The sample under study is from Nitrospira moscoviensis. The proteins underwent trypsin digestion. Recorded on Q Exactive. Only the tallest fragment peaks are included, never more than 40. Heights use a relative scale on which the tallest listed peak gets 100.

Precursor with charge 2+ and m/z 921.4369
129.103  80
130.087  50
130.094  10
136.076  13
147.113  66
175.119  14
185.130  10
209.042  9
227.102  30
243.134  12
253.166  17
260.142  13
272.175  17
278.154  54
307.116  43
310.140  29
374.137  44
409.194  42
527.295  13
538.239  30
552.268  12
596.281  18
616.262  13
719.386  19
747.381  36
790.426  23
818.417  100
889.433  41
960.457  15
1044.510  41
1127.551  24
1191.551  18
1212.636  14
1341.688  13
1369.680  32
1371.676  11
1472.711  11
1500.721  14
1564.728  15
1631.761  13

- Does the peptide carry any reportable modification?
  Yes: oxidation on M10.

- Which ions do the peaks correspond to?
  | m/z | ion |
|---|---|
| 147.113 | y1 +K |
| 278.154 | y2 +M |
| 409.194 | y3 +M |
| 538.239 | y4 +E |
| 527.295 | b4 |
| 747.381 | b6 +GY |
| 818.417 | b7 +A |
| 1044.510 | b9 +PE |
| 1191.551 | b10 +M[+15.9949] |
| 596.281 | b10(2+) |
| 1564.728 | b13 +IEM |
| 129.103 | y1-H2O |
| 130.087 | y1-NH3 |
| 260.142 | y2-H2O |
| 960.457 | y8-CH4SO |
| 253.166 | b2-NH3 |
| 1127.551 | b10-CH4SO |
| 1369.680 | b12-CH4SO |
| 1500.721 | b13-CH4SO |
| 1631.761 | b14-CH4SO |
| 719.386 | a6 |
| 790.426 | a7 |
| 889.433 | precursor-CH4SO(2+) |
| 227.102 | internal-PE |
| 243.134 | internal-IE |
| 374.137 | internal-PEM[+15.9949] |
| 616.262 | internal-PEM[+15.9949]IE |
| 136.076 | imm. Y |

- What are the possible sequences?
  LREQGYAPEM[+15.9949]IEMMK - almost certain

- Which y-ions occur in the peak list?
  y1, y2, y3 and y4.

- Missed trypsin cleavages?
  missed=1; after R2.

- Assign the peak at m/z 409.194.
  That's y3 at m/z 409.194, in other words the last 3 residues (MMK), charge 1+.

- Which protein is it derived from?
  Putative Nitrite oxidoreductase, alpha subunit (NITMOv2_4033, A0A0K2GIJ5), residues 201 to 215; number of other genes with the same peptide: 4.